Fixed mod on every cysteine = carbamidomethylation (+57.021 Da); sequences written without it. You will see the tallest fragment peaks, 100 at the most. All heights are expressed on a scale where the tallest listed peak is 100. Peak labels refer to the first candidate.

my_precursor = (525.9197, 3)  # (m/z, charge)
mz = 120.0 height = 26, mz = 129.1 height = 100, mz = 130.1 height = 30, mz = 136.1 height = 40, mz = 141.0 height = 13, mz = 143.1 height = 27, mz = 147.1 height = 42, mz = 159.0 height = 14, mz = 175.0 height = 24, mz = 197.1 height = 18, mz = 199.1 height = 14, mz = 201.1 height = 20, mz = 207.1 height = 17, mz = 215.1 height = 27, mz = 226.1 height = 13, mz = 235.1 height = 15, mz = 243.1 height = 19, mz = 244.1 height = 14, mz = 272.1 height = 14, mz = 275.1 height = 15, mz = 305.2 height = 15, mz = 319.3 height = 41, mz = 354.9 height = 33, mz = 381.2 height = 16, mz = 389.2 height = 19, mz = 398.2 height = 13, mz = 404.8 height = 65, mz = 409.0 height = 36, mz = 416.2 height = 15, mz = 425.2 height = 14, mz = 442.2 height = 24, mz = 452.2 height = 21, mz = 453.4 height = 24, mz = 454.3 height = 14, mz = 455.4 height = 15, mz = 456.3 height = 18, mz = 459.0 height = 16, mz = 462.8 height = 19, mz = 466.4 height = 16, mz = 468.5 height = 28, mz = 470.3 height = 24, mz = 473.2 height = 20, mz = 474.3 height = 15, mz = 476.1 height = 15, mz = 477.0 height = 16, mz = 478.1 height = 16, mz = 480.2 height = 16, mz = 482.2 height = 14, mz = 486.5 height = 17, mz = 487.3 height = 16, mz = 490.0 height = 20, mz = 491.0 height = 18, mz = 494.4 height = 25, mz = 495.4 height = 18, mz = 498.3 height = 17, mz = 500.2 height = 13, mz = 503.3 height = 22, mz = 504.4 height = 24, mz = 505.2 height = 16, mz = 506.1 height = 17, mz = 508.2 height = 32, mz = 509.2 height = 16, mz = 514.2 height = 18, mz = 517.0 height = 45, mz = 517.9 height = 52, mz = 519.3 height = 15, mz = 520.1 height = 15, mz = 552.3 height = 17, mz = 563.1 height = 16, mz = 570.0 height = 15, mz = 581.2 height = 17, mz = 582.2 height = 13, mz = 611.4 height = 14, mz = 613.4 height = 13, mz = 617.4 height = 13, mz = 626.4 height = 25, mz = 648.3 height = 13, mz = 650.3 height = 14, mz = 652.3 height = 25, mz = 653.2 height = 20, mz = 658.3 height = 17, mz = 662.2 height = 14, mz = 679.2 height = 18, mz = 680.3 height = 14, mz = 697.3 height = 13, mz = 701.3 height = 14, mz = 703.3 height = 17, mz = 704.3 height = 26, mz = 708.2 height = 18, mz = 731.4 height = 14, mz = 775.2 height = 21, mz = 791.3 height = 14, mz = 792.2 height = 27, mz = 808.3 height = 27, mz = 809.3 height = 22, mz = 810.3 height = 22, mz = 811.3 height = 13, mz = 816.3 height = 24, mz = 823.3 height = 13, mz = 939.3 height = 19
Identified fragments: 129.1 [y1-H2O+] | 136.1 [imm(Y)] | 147.1 [y1+] | 272.1 [b2+] | 319.3 [b5++] | 354.9 [b6++] | 381.2 [y3+] | 398.2 [b7++] | 409.0 [b3+] | 452.2 [y4+] | 462.8 [b8++] | 470.3 [y9++] | 498.3 [b9++] | 508.2 [b4+] | 581.2 [y5+] | 652.3 [y6+] | 708.2 [b6+] | 939.3 [y9+]
Rank 1: DRHVEASEAEAYAK - 0.99
Molecular formula: C66H102N20O25
Calculated mass: 1574.7325 Da
Precursor error: +3.0 ppm
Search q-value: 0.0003
Protein: Ras-related protein Rab-21 (A0A913XE40)
Neutral mass: 1574.737 Da
Order not fixed by the main ion series: D1-R2, Y12-A13

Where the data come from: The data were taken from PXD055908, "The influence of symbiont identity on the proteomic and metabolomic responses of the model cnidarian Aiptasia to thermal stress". Sample origin: Exaiptasia diaphana. Experimental condition: material: host tissue fraction (symbionts removed). Proteins were digested with trypsin. Acquisition: HCD on Orbitrap Fusion Lumos. Low-resolution MS/MS; allow 0.5 m/z on fragment masses.